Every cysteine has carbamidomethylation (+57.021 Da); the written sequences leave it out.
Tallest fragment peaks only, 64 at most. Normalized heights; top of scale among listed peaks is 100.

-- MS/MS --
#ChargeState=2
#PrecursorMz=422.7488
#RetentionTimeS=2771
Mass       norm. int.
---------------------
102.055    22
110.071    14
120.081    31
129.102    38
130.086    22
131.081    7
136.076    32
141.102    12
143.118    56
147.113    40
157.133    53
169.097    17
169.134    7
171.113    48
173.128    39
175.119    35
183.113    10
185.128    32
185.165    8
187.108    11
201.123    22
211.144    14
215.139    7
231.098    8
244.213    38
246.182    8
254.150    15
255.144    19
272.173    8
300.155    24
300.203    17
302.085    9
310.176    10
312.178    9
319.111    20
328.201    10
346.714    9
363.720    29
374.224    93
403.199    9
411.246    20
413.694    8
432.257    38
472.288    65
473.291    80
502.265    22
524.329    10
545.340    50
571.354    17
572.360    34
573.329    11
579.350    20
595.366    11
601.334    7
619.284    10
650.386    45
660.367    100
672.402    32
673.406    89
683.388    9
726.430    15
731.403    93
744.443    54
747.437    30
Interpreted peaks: 157.133 is a2; 175.119 is y1; 185.128 is b2; 300.155 is b3; 432.257 is y4; 545.340 is y5; 660.367 is y6; 731.403 is y7
Sequence: IADLGLSR
Chance of being right: 0.99
Mods: none
Molecular formula: C36H65N11O12
Calculated monoisotopic mass: 843.4814 Da
Precursor mass error: +1.9 ppm
Cleavages seen: 5 of 7
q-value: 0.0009
From protein: Protein kinase, putative (EHI_140320, C4M480)
Protein positions: 581-588
Protein's organism: Entamoeba histolytica
Residues the ladder does not order: G5-S7

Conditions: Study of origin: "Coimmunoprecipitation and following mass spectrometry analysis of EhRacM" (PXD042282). Origin (species): Entamoeba histolytica HM-1:IMSS. Sample details: strain: HM-1:IMSS; material: trophozoites; genotype: empty vector (pEhEx-HA mock); treatment: DSP crosslinking; medium: BIS medium; extract: anti-HA co-immunoprecipitation eluate. Protein digestion was performed with trypsin. The instrument was Orbitrap Fusion Lumos.